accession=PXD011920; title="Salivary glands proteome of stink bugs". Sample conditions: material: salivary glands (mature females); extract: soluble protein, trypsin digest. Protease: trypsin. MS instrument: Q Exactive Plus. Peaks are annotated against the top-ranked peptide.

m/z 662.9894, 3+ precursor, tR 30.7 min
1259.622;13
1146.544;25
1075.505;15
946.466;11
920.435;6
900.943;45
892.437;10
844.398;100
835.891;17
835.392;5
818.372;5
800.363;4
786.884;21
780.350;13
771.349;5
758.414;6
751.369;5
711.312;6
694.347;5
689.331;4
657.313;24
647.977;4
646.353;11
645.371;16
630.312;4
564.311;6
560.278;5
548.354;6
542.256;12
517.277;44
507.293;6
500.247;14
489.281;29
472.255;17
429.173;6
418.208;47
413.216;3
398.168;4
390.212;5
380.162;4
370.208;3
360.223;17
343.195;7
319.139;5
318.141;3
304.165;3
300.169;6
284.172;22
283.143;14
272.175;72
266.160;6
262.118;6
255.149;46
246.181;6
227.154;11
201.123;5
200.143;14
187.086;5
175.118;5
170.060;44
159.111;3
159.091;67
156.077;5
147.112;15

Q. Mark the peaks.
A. y1 147.11 | imm. W 159.09 | y2-H2O 266.16 | a2 272.18 | y2 284.17 | b2 300.17 | y3 413.22 | internal-DANQ 429.17 | y4 560.28 | y10²⁺ 630.31 | prec-NH3³⁺ 657.31 | y5 689.33 | y11²⁺ 694.35 | b6-NH3 711.31 | y12²⁺ 751.37 | y13²⁺ 786.88 | y6-H2O 800.36 | y6 818.37 | y14-H2O²⁺ 835.39 | y14-NH3²⁺ 835.89 | y14²⁺ 844.40 | y15-NH3²⁺ 892.44 | y15²⁺ 900.94 | y7 946.47 | y8 1075.51 | y9 1146.54 | y10 1259.62

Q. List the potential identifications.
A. WLDANQLAEKEEFEHK - 0.99

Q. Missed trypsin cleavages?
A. Total missed: 1 (after K10).

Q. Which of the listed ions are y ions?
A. y1, y2, y3, y4, y5, y6, y7, y8, y9, y10, y11, y12, y13, y14 and y15.